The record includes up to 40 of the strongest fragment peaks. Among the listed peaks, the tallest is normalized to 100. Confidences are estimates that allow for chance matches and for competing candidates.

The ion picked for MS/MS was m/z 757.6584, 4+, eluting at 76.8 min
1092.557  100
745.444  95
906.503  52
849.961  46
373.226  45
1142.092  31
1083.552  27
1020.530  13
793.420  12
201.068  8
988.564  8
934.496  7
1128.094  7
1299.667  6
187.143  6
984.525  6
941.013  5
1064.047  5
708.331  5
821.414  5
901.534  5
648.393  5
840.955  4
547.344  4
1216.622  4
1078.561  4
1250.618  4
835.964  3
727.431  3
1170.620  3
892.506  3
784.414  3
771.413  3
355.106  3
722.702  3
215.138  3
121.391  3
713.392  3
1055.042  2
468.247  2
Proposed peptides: {"ASSPEHVILPARPETILC[Nethylmaleimide]SGVPTSVTIK": 0.90}
Monoisotopic mass: 3026.6111 Da
Mass error: -2.2 ppm
Matched intensity: 89%
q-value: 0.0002
Order not shown by the fragments: A1-V7, P10-T15, S24-K28
Interpreted peaks:
* 187.143 = int(TI-CO)
* 215.138 = int(TI)
* 373.226 = y7^2+
* 547.344 = y5
* 648.393 = y6
* 708.331 = b7
* 713.392 = y13-NH3^2+
* 727.431 = y7-H2O
* 745.444 = y7
* 784.414 = b15-H2O^2+
* 793.420 = b15^2+
* 821.414 = b8
* 840.955 = b16-H2O^2+
* 849.961 = b16^2+
* 901.534 = y9
* 906.503 = b17^2+
* 934.496 = b9
* 988.564 = y10
* 1020.530 = b18^2+
* 1055.042 = b19-H2O^2+
* 1064.047 = b19^2+
* 1083.552 = b20-H2O^2+
* 1092.557 = b20^2+
* 1142.092 = b21^2+
* 1216.622 = y11

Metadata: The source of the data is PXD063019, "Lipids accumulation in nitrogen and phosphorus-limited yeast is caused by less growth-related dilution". Species listed for the study: Yarrowia lipolytica and Rhodotorula toruloides. Recorded for this sample: strain: IFO0880; material: cells; method: label-free data-dependent acquisition, Orbitrap Fusion Lumos. Digestion enzyme: trypsin. Frag. method: HCD.